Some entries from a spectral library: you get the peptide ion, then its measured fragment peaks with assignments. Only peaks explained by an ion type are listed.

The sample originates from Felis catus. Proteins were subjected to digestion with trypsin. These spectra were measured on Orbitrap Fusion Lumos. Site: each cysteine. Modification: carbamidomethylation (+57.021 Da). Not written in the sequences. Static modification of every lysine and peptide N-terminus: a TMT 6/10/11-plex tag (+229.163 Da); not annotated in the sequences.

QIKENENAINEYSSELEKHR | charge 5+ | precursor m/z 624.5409
110.071/7 (Imm-H); 136.076/14 (Imm-Y); 175.119/10 (y1)
216.098/7 (internal EN-CO); 226.082/7 (internal EN-H2O); 230.170/14 (whole tag)
244.093/9 (internal EN); 358.229/7 (b1); 414.789/26 (b3++)
456.284/7 (y5++); 479.310/16 (b4++); 520.807/4 (y6++)
536.331/23 (b5++); 564.321/15 (y7++); 598.832/5 (y8-H2O++)
600.853/40 (b6++); 607.838/45 (y8++); 649.359/9 (b7-NH3++)
657.874/100 (b7++); 684.881/8 (b8-NH3++); 689.369/35 (y9++)
693.393/86 (b8++); 741.421/4 (b9-NH3++); 749.933/17 (b9++)
753.891/20 (y10++); 754.391/22 (y10++ M+1); 802.400/16 (y11-NH3++)
806.956/6 (b10++); 807.456/9 (b10++ M+1); 810.911/79 (y11++)
867.454/5 (y12++); 867.951/9 (y12++ M+1); 871.475/5 (b11++)
871.977/8 (b11++ M+1); 911.564/3 (y5); 1214.664/4 (y8)
P(correct): 0.99

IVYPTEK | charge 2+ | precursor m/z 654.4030
230.170/71 (whole tag); 315.259/37 (a1); 343.253/58 (b1)
352.212/3 (y4++); 376.275/23 (y1); 414.327/7 (a2)
442.322/56 (b2); 505.317/7 (y2); 577.390/10 (a3)
605.385/47 (b3); 606.367/6 (y3); 645.398/2 (precursor-H2O++)
685.406/3 (y4-H2O); 703.416/100 (y4); 803.486/2 (b5)
848.468/3 (y5-H2O); 866.478/47 (y5); 932.523/5 (b6)
965.546/39 (y6)
P(correct): 0.99

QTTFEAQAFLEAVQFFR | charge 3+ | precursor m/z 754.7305
101.071/17 (Imm-Q); 102.055/9 (Imm-E); 120.081/74 (Imm-F)
175.119/17 (y1); 200.103/16 (internal AQ); 215.139/9 (internal LE-CO)
228.133/8 (internal VQ); 230.170/31 (whole tag); 243.134/8 (internal LE)
276.135/9 (internal QF); 459.278/13 (b2); 469.256/15 (y3)
560.324/42 (b3); 597.313/21 (y4); 696.384/22 (y5)
707.392/35 (b4); 767.420/38 (y6); 808.440/12 (a5)
836.435/100 (b5); 896.463/67 (y7); 907.470/39 (b6)
1009.546/40 (y8); 1035.532/27 (b7); 1106.568/25 (b8)
1156.614/45 (y9); 1227.652/16 (y10)
P(correct): 0.99

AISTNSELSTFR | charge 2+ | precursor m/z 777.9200
120.080/16 (Imm-F); 175.118/44 (y1); 230.169/100 (whole tag)
273.211/22 (a1); 301.206/73 (b1); 386.293/15 (a2)
414.289/21 (b2); 510.265/12 (y4); 623.348/34 (y5)
716.408/23 (b5); 768.911/56 (precursor-H2O++); 932.480/44 (b7)
953.470/11 (y8); 1132.601/14 (b9); 1141.537/59 (y10)
1215.643/13 (b10-H2O); 1233.642/13 (b10); 1254.621/54 (y11)
P(correct): 0.99

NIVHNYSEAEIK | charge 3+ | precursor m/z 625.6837
110.071/47 (Imm-H); 230.171/85 (whole tag); 347.217/63 (b4++)
376.277/73 (y1); 404.239/100 (b5++); 457.298/47 (b2)
485.772/11 (b6++); 489.362/23 (y2); 520.283/16 (b7-H2O++)
520.774/13 (b7-NH3++); 556.368/68 (b3); 618.407/38 (y3)
689.441/26 (y4); 693.431/14 (b4); 807.464/13 (b5)
905.515/35 (y6); 1068.579/16 (y7)
P(correct): 0.99

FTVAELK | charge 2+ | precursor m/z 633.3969
120.081/30 (Imm-F); 230.170/100 (whole tag); 349.243/28 (a1)
376.276/88 (y1); 377.237/35 (b1); 478.286/32 (b2)
489.360/45 (y2); 577.354/24 (b3); 618.400/19 (y3)
624.392/24 (precursor-H2O++); 648.395/28 (b4); 689.439/55 (y4)
777.432/44 (b5); 889.553/35 (y6); 890.517/36 (b6)
P(correct): 0.99